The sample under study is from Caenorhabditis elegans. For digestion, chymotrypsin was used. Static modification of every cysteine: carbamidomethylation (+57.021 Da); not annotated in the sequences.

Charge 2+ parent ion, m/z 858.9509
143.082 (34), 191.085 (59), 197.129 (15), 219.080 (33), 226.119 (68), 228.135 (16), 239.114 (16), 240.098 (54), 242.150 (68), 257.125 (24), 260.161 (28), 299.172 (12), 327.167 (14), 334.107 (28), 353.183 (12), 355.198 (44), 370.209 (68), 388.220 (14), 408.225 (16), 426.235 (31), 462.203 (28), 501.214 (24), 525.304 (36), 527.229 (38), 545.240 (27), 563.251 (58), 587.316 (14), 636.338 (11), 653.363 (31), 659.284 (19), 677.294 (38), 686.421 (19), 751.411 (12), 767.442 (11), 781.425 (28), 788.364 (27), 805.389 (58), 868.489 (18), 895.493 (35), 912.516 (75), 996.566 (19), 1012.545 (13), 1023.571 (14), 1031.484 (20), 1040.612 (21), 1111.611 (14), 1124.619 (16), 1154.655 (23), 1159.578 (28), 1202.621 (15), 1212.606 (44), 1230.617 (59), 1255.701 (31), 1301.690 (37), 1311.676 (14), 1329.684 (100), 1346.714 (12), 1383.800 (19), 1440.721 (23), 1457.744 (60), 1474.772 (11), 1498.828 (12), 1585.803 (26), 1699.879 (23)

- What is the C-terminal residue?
  Residue: leucine or isoleucine (L/I).

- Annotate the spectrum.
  {"y(2) +QL": 260.161, "y(3) +Q": 388.220, "y(6) +KAV": 686.421, "y(8) +PE": 912.516, "y(9) +K": 1040.612, "y(10) +N": 1154.655, "y(11) +T": 1255.701, "y(12) +K": 1383.800, "y(13) +D": 1498.828, "b(2) +SM": 219.080, "b(3) +D": 334.107, "b(4) +K": 462.203, "b(5) +T": 563.251, "b(6) +N": 677.294, "b(7) +K": 805.389, "b(9) +PE": 1031.484, "b(10) +K": 1159.578, "b(11) +A": 1230.617, "b(12) +V": 1329.684, "b(13) +Q": 1457.744, "b(14) +Q": 1585.803, "y(2)-18": 242.150, "y(3)-18": 370.209, "y(8)-17": 895.493, "b(5)-18": 545.240, "b(6)-18": 659.284, "b(7)-17": 788.364, "b(11)-18": 1212.606, "b(12)-18": 1311.676, "b(13)-17": 1440.721, "a(2)": 191.085, "a(11)": 1202.621, "a(12)": 1301.690, "int. VQ": 228.135, "int. QQ": 257.125, "int. AVQ": 299.172, "int. KPE": 355.198, "int. PEKA": 426.235, "int. PEKAV": 525.304, "int. PEKAVQ": 653.363}

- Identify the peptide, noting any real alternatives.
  {"SMDKTNKPEKAVQQL": "confident"}

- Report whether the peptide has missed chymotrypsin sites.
  No missed sites.

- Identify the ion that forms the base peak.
  That's b(12) at m/z 1329.684, in other words the first 12 residues (SMDKTNKPEKAV), charge 1+.